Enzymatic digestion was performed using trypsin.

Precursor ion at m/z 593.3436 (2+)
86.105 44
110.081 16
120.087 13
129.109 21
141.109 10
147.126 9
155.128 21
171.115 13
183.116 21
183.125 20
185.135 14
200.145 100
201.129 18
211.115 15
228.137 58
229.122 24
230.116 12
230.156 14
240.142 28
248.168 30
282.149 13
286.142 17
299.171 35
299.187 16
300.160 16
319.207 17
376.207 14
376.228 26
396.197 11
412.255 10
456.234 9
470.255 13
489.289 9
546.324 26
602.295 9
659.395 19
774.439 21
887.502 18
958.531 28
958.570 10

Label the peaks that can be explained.
y(2) 248.168
y(3) 319.207
y(4) 376.228
y(5) 489.289
y(6) 546.324
y(7) 659.395
y(8) 774.439
y(9) 887.502
y(10) 958.570
b(2) 228.137
b(3) 299.171
b(4) 412.255
y(2)-H2O 230.156
b(2)-NH3 211.115
b(3)-NH3 282.149
a(2) 200.145
int LG 171.115
int LD 229.122
int GAT 230.116
int DLG 286.142
int ALD 300.160

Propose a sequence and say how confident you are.
NLALDLGLGATK
Confidence: 0.99

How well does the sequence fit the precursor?
Error in ppm: -3.2 (calculated m/z 593.3455).

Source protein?
Peptidylprolyl isomerase (HG562_04935, A0AAE7P819, Helicobacter pylori), residues 103 to 114 (shared; other genes: 25).

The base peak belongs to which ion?
The peak at m/z 200.145 belongs to a(2), i.e. the first 2 residues (NL), charge 1+, minus CO.